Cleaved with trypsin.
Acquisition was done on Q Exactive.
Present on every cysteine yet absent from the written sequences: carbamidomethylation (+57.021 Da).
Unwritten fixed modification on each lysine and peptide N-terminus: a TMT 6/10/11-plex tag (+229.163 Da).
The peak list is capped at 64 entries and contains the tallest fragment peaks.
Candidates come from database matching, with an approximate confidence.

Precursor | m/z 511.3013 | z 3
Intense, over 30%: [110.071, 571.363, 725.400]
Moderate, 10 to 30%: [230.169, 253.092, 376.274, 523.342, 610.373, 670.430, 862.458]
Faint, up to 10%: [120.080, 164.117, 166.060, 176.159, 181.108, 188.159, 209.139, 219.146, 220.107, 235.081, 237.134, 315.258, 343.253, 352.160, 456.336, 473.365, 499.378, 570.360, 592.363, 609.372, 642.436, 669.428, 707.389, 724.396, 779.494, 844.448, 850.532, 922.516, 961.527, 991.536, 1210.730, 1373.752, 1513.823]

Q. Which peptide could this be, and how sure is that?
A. LLDVHDSFK
Reliability: 0.99

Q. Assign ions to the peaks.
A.
110.071: immonium H
571.363: b_3
725.400: y_4
610.373: y_3
670.430: b_4
230.169: whole tag
376.274: y_1
862.458: y_5
253.092: internal-HD
523.342: y_2
237.134: internal-VH
922.516: b_6
343.253: b_1
456.336: b_2
707.389: y_4-H2O
844.448: y_5-H2O
642.436: a_4
352.160: internal-DVH
209.139: internal-VH-CO
315.258: a_1
120.080: immonium F
961.527: y_6
991.536: b_7-H2O
592.363: y_3-H2O

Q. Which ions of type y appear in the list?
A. y1, y2, y3, y4, y5 and y6.

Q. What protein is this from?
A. F-box domain-containing protein (NEMVEDRAFT_v1g200069, A7RPB7), residues 228 to 236.